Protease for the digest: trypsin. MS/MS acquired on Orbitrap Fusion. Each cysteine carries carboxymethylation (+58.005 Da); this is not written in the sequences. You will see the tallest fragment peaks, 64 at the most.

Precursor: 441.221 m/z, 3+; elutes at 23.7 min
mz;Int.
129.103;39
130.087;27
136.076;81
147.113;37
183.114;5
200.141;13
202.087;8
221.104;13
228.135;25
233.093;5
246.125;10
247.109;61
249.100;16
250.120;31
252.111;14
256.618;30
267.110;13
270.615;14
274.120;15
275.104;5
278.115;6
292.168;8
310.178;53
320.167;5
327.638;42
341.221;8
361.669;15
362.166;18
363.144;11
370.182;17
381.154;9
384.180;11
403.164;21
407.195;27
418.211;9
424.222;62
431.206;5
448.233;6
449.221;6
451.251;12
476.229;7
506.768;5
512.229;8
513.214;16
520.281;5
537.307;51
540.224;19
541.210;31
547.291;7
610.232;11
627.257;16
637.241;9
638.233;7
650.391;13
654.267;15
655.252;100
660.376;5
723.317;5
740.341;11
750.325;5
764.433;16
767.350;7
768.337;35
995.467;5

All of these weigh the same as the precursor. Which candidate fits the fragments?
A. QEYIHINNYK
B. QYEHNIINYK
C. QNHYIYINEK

QYEHNIINYK, option B. The b and y ion matches total 4 for A, 7 for B and 1 for C.

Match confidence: almost certain
Peak annotations:
655.252 b(5)-NH3
136.076 immonium Y
424.222 y(3)
310.178 y(2)
537.307 y(4)
327.638 b(5)-H2O^2
129.103 y(1)-H2O
147.113 y(1)
768.337 b(6)-NH3
541.210 b(4)-NH3
250.120 NY-CO internal
407.195 y(3)-NH3
130.087 y(1)-NH3
228.135 NI internal
403.164 b(3)-H2O
540.224 b(4)-H2O
764.433 y(6)
249.100 EH-H2O internal
654.267 b(5)-H2O
274.120 b(2)-H2O
270.615 b(4)-H2O^2
252.111 HN internal
200.141 NI-CO internal
650.391 y(5)
267.110 EH internal
451.251 y(7)^2
384.180 b(6)-H2O^2
363.144 EHN-H2O internal
381.154 EHN internal
341.221 NII internal
292.168 y(2)-H2O
767.350 b(6)-H2O
278.115 NY internal
520.281 y(4)-NH3
275.104 b(2)-NH3
506.768 y(8)-H2O^2
995.467 b(8)-NH3